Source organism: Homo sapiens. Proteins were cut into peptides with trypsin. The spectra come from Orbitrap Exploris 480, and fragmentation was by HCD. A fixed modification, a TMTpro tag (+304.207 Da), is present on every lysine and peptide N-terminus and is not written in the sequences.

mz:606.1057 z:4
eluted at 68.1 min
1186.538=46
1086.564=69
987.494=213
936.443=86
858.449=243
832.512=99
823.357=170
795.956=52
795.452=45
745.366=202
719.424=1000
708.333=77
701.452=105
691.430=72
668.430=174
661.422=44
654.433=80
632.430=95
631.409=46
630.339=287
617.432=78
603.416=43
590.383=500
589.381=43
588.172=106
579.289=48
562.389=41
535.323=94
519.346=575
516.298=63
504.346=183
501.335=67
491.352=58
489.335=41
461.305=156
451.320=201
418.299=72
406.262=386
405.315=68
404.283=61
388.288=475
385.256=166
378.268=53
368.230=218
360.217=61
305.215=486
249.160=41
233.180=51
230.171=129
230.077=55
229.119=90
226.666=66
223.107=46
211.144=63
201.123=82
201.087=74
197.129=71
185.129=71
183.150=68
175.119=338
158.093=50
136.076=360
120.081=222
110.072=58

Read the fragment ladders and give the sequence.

The precursor has m/z 606.1057 and charge 4+, which gives a neutral mass of 2420.394 Da.

The y series is read from the C-terminus and starts from water plus a proton (19.018):
y1 175.119: +156.101 = R
y3 385.256: +210.137 = a gap that fits L/I + P (order open)
y4 516.298: +131.042 = M
y5 630.339: +114.041 = N
y6 745.366: +115.027 = D
y7 858.449: +113.083 = L/I
y8 987.494: +129.045 = E
y9 1086.564: +99.070 = V
What remains between the final y ion and the whole peptide (MH+)? 1334.84 = residues not identified by this step

b series read N-terminus first; origin at a proton (1.007):
b1 406.262: +405.255 = T with the terminal +304.21
b2 519.346: +113.084 = L/I
b3 590.383: +71.037 = A
b4 719.424: +129.041 = E
b5 832.512: +113.088 = L/I

Between the cleavages of b 832.512 and y 1086.564, by the precursor mass: 503.33 = a gap that fits A + K(+304.21) (order open)

These steps get as far as TLAEL[gap 503.33]VELDNM[gap 210.137]R, leaving the gaps open. Each L may be isoleucine.

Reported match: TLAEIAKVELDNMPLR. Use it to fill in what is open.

503.33 = AK[TMTpro] (calculated 503.339)
210.137 = PL (calculated 210.137)
Peptide mass: 2420.396 Da (calculated).

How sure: very high, 99%
Fragment assignments:
| m/z | ion |
|---|---|
| 175.119 | y1 +R |
| 385.256 | y3 +PL |
| 516.298 | y4 +M |
| 630.339 | y5 +N |
| 745.366 | y6 +D |
| 858.449 | y7 +L |
| 987.494 | y8 +E |
| 1086.564 | y9 +V |
| 795.452 | y11++ +AK |
| 406.262 | b1 +T |
| 519.346 | b2 +L |
| 590.383 | b3 +A |
| 719.424 | b4 +E |
| 832.512 | b5 +I |
| 668.430 | b7++ +AK |
| 158.093 | y1-NH3 |
| 368.230 | y3-NH3 |
| 501.335 | b2-H2O |
| 378.268 | a1 |
| 491.352 | a2 |
| 562.389 | a3 |
| 691.430 | a4 |
| 183.150 | PL-CO internal |
| 185.129 | LA internal |
| 201.087 | AE internal |
| 201.123 | VE-CO internal |
| 211.144 | PL internal |
| 229.119 | VE internal |
| 230.077 | DN internal |
| 504.346 | AK internal |
| 603.416 | AKV internal |
| 617.432 | IAK internal |
| 661.422 | KVE internal |
| 305.215 | tag ion |
| 795.956 | y11++ iso1 |